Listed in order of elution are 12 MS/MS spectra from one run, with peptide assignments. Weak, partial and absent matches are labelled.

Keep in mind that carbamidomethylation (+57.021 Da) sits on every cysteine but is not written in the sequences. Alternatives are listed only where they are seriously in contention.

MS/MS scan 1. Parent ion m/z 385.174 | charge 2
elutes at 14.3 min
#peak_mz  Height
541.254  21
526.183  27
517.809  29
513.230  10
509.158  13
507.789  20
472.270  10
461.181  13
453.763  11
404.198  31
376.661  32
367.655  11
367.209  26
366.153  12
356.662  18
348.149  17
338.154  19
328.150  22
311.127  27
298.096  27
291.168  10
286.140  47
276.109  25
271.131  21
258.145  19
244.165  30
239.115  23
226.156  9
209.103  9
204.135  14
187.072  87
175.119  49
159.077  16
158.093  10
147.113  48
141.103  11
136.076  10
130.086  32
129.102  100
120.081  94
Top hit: GGNHCPK, near certain, 99%
Modified residues: only the fixed ones
Share of listed intensity explained: 41%
Termini: one end was not made by the enzyme
Annotated peaks:
147.113,y1+ +K
244.165,y2+ +P
404.198,y3+ +C
541.254,y4+ +H
271.131,y4++
328.150,y5++ +N
356.662,y6++ +G
366.153,b4+
526.183,b5+ +C
129.102,y1-H2O+
130.086,y1-NH3+
226.156,y2-H2O+
348.149,y6-NH3++
509.158,b5-NH3+
376.661,parent-NH3++

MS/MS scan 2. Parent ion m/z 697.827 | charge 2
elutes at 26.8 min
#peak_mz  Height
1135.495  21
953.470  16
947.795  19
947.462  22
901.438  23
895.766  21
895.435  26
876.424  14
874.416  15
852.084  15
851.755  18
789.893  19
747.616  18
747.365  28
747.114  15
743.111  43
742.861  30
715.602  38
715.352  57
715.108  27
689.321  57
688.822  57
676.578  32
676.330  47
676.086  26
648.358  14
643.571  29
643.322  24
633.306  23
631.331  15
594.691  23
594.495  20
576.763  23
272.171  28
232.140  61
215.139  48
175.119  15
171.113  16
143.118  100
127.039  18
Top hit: EITCNEGYRPR, near certain, 99%
Modified residues: only the fixed ones
Share of listed intensity explained: 27%
Taxon: Dicentrarchus labrax
Termini: one end was not made by the enzyme
Annotated peaks:
175.119,y1+ +R
272.171,y2+ +P
648.358,y5+ +GYR
576.763,y9++
633.306,y10++ +I
631.331,y5-NH3+
874.416,y7-NH3+
1135.495,y9-NH3+
215.139,a2+
688.822,parent-H2O++
689.321,parent-NH3++

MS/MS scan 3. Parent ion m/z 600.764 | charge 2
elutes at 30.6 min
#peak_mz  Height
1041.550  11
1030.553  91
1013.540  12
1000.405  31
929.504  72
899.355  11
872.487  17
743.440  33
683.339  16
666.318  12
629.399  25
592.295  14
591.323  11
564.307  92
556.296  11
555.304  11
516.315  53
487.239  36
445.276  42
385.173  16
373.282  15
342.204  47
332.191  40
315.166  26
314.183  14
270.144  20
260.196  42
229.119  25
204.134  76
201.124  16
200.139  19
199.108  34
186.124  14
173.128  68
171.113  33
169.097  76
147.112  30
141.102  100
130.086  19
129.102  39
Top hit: SITNDCDFTK, likely, 75%
Annotated peaks:
147.112,y1+ +K
899.355,y7+
1000.405,y8+ +T
201.124,b2+ +SI
129.102,y1-H2O+
130.086,y1-NH3+
173.128,a2+

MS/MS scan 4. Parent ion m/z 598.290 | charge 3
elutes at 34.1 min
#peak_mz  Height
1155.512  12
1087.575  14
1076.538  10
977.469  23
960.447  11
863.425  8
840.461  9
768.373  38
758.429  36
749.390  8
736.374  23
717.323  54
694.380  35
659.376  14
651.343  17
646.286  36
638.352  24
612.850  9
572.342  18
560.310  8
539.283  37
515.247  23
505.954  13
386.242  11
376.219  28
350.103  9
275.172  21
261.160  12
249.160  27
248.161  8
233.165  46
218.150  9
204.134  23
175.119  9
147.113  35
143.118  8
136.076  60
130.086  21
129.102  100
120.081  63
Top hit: KEADAMAVD[Dehydrated]GGQVYTAGK, very likely, 85%
Modified residues: dehydration on D9
Share of listed intensity explained: 55%
Annotated peaks:
147.113,y1+ +K
204.134,y2+ +G
275.172,y3+ +A
376.219,y4+ +T
539.283,y5+ +Y
638.352,y6+ +V
977.469,y10+
1076.538,y11+ +V
515.247,b5+
646.286,b6+ +M
717.323,b7+ +A
1155.512,b12+
129.102,y1-H2O+
130.086,y1-NH3+
749.390,y7-NH3+
863.425,y9-NH3+
960.447,y10-NH3+
136.076,immonium Y

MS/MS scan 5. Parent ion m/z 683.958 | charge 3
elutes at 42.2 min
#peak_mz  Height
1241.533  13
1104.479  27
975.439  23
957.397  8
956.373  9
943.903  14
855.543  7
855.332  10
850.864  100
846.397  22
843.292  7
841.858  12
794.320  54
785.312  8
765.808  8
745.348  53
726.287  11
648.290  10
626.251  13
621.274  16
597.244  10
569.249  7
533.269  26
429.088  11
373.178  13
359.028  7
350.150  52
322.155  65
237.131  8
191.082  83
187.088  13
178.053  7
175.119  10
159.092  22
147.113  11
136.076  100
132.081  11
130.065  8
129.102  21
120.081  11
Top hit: YWLGCEHEETPDASRAE, near certain, 99%
Modified residues: only the fixed ones
Share of listed intensity explained: 69%
Taxon: Dicentrarchus labrax
Termini: one end was not made by the enzyme
Annotated peaks:
533.269,y5+
648.290,y6+ +D
745.348,y7+ +P
373.178,y7++
846.397,y8+ +T
975.439,y9+ +E
1104.479,y10+ +E
1241.533,y11+ +H
621.274,y11++
765.808,y13++ +CE
794.320,y14++ +G
850.864,y15++ +L
943.903,y16++ +W
350.150,b2+ +YW
785.312,y14-H2O++
841.858,y15-H2O++
322.155,a2+
136.076,immonium Y
159.092,immonium W

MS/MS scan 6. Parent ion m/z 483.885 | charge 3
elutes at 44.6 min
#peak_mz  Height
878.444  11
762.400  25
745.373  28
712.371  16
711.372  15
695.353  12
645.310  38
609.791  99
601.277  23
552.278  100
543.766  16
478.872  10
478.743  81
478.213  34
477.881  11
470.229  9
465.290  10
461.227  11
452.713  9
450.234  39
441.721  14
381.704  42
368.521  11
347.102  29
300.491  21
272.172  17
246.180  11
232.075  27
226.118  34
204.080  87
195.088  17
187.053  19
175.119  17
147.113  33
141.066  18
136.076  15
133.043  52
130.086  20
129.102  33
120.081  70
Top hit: CADFGHGGGYRPR, near certain, 99%
Modified residues: only the fixed ones
Share of listed intensity explained: 76%
Termini: one end was not made by the enzyme
Annotated peaks:
175.119,y1+ +R
272.172,y2+ +P
762.400,y7+
381.704,y7++
450.234,y8++ +H
478.743,y9++ +G
552.278,y10++ +F
368.521,y10+++
609.791,y11++ +D
645.310,y12++ +A
232.075,b2+ +CA
347.102,b3+ +D
745.373,y7-NH3+
441.721,y8-NH3++
470.229,y9-NH3++
543.766,y10-NH3++
601.277,y11-NH3++
133.043,a1+
204.080,a2+
477.881,parent-H2O+++
478.213,parent-NH3+++
195.088,internal GH
120.081,immonium F
136.076,immonium Y

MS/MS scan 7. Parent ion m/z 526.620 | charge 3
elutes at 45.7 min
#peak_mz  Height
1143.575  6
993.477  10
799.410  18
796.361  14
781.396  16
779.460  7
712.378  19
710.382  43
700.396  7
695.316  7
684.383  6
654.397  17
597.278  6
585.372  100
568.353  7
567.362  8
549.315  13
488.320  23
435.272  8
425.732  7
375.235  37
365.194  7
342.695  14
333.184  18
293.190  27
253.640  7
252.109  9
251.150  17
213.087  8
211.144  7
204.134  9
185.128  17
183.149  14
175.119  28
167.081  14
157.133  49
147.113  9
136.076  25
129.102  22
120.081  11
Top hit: AILHNYS[Dehydrated]PDPITVR, toss-up, 50%; or AILHNYSPD[Dehydrated]PITVR, long shot, 30%
The site of the modification is ambiguous.
Annotated peaks (top candidate):
175.119,y1+ +R
375.235,y3+ +TV
488.320,y4+ +I
585.372,y5+ +P
293.190,y5++
700.396,y6+ +D
1143.575,y10+
185.128,b2+ +AI
435.272,b4+ +LH
549.315,b5+ +N
712.378,b6+ +Y
781.396,b7+ +S[Dehydrated]
993.477,b9+ +PD
567.362,y5-H2O+
157.133,a2+
684.383,a6+
167.081,internal S[Dehydrated]P
183.149,internal PI-CO
211.144,internal PI
213.087,internal PD
251.150,internal LH
252.109,internal HN
365.194,internal LHN
136.076,immonium Y

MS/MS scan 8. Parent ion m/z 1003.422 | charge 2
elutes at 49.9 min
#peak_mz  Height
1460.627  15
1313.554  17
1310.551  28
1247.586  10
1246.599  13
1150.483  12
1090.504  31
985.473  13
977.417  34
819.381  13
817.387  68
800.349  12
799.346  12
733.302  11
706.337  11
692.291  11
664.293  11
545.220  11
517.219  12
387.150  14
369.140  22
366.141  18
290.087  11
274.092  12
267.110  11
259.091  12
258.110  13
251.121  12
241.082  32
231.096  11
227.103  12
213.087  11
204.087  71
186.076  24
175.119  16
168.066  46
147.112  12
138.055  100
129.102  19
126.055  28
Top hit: FMEHFYCFHGHMFSK picked at isotope +1, very likely, 90%
Modified residues: only the fixed ones
Share of listed intensity explained: 17%
Annotated peaks:
147.112,y1+ +K
706.337,y6+
1150.483,y9+ +CFH
1313.554,y10+ +Y
1460.627,y11+ +F
799.346,y12++ +H
545.220,b4+
692.291,b5+ +F
129.102,y1-H2O+
251.121,a2+
664.293,a5+

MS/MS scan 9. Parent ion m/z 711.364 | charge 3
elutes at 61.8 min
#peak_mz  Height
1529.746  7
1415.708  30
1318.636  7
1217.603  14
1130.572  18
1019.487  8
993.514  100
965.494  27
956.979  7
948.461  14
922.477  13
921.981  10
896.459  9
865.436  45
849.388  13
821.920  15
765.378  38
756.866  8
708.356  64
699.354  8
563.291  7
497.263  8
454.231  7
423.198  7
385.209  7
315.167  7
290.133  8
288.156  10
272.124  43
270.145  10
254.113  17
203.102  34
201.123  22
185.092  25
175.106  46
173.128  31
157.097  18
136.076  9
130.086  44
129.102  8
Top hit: TTSLSINPTSHPGYLTTWR, likely, 75%
Annotated peaks:
563.291,y4+
896.459,y7+ +GYL
993.514,y8+ +P
497.263,y8++
1130.572,y9+ +H
1217.603,y10+ +S
1415.708,y12+ +PT
708.356,y12++
1529.746,y13+ +N
765.378,y13++
821.920,y14++ +I
865.436,y15++ +S
921.981,y16++ +L
965.494,y17++ +S
203.102,b2+ +TT
290.133,b3+ +S
756.866,y13-NH3++
956.979,y17-NH3++
185.092,b2-H2O+
272.124,b3-H2O+
385.209,b4-H2O+
175.106,a2+
173.128,internal SL-CO
201.123,internal SL
270.145,internal SLS-H2O
288.156,internal SLS
315.167,internal SIN
423.198,internal PTSH
136.076,immonium Y
922.477,y16++ iso1

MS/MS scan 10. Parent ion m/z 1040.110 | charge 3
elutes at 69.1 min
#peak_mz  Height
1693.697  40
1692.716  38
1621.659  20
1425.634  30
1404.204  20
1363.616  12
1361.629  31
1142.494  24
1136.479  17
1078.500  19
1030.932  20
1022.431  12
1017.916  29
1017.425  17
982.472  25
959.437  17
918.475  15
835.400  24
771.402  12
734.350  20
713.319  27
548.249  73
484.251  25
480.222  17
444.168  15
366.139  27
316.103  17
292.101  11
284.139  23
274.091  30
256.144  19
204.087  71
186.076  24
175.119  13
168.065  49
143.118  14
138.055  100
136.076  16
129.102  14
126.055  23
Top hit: GLEENYCRNPDGSEAPWCFTSVPEM[Oxidation]R picked at isotope +1, very likely, 85%; or GLEENYCRNPDGSEAPWCFTSVP[Oxidation]EMR picked at isotope +1, long shot, 5%
The site of the modification is ambiguous.
Modified residues: oxidation on M25
Share of listed intensity explained: 41%
Taxon: Dicentrarchus labrax
Annotated peaks (top candidate):
175.119,y1+ +R
548.249,y4+ +PEM[Oxidation]
734.350,y6+ +SV
835.400,y7+ +T
982.472,y8+ +F
1142.494,y9+ +C
1425.634,y11+ +PW
713.319,y11++
1022.431,b8+
1136.479,b9+ +N
1621.659,b14+
484.251,y4-CH4SO+
771.402,y7-CH4SO+
918.475,y8-CH4SO+
1078.500,y9-CH4SO+
1361.629,y11-CH4SO+
143.118,a2+
444.168,internal PWC
136.076,immonium Y

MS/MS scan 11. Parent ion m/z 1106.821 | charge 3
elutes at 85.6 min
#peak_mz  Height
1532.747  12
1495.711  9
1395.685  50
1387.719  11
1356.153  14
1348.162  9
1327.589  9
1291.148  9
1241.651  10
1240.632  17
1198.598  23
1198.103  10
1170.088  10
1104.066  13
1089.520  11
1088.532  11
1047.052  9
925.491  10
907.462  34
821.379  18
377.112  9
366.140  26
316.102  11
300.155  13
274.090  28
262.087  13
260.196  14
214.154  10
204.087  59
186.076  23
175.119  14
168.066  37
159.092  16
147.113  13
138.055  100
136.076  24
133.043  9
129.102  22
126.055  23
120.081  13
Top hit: TCDSCGDQGMNGDLVIVYDVN[Deamidated]RDTSLGDIK, long shot, 20%; or TCDSCGDQGMN[Deamidated]GDLVIVYDVNRDTSLGDIK, long shot, 20%
The site of the modification is ambiguous.
Annotated peaks (top candidate):
147.113,y1+ +K
260.196,y2+ +I
1047.052,y19++
1104.066,y20++ +N
1198.103,y22++ +GM
1348.162,y25++ +GDQ
262.087,b2+ +TC
377.112,b3+ +D
129.102,y1-H2O+
133.043,immonium C(cam)
136.076,immonium Y
1198.598,y22++ iso1

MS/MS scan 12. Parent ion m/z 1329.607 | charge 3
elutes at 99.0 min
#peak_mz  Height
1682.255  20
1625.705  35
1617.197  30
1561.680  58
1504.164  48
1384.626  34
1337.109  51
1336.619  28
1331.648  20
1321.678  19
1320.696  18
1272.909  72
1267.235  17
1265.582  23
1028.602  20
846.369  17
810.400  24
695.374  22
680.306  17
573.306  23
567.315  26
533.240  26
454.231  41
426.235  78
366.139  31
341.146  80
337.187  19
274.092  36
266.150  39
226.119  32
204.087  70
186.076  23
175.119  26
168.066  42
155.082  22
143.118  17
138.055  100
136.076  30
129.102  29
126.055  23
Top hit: VAPGADLLQN[Deamidated]GYDAMAEESRGEVLDNMFMGEICNLR, toss-up, 60%
Annotated peaks:
175.119,y1+ +R
1384.626,y11+
1336.619,y23++
1504.164,y26++ +GYD
1561.680,y27++ +N[Deamidated]
1625.705,y28++ +Q
1682.255,y29++ +L
1272.909,y34+++
1617.197,y28-NH3++
143.118,a2+
226.119,internal APG
341.146,internal PGAD
454.231,internal PGADL
567.315,internal PGADLL
136.076,immonium Y
1337.109,y23++ iso1

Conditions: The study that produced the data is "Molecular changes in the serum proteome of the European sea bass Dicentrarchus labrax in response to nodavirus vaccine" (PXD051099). The sample is from Dicentrarchus labrax. Serum proteins run briefly into SDS-PAGE, excised as a single band, trypsin digested; peptides separated by reverse-phase nanoLC (Vanquish Neo) and analysed label-free on an Orbitrap Exploris 480. Protease for the digest: trypsin. These spectra were measured on Orbitrap Exploris 480.